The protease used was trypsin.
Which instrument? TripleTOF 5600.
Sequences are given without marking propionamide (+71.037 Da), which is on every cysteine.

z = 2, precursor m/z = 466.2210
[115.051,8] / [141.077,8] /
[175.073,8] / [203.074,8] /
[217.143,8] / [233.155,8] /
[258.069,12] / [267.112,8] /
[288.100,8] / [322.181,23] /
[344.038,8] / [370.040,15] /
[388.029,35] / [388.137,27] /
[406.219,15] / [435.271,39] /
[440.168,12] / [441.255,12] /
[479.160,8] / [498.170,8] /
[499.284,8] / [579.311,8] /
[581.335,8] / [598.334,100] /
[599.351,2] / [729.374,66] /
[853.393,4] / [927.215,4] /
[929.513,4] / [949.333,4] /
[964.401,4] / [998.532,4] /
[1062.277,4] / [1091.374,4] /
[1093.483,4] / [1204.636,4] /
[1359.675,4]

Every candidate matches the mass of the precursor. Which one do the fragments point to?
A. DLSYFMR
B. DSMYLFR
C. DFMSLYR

B, that is, DSMYLFR.

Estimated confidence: 0.95
Fragment matches:
y2 322.181
y3 435.271
y4 598.334
y5 729.374
b4-H2O 479.160
a2 175.073